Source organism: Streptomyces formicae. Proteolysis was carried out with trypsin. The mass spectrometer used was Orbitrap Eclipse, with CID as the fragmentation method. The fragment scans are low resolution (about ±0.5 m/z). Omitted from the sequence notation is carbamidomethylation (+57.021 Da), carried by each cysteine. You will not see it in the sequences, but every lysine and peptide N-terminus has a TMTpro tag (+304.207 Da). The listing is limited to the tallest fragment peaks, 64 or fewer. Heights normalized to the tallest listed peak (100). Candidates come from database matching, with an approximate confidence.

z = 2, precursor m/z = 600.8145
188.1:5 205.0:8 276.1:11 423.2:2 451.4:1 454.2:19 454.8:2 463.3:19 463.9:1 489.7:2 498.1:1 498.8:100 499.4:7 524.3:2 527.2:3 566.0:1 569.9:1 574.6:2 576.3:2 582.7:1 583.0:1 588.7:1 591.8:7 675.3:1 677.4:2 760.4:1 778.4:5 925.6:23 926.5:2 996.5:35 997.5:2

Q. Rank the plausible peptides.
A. AEATTFAW
ID confidence: 0.99

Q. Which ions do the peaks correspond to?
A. {"996.5": "b7", "925.6": "b6", "276.1": "y2", "205.0": "y1", "591.8": "prec-H2O 2+", "188.1": "y1-NH3", "778.4": "b5", "997.5": "b7 M+1", "423.2": "y3", "677.4": "b4", "926.5": "b6 M+1", "576.3": "b3"}

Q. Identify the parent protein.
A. Phosphatase (KY5_4167, A0A291QCK8), residues 554 to 561.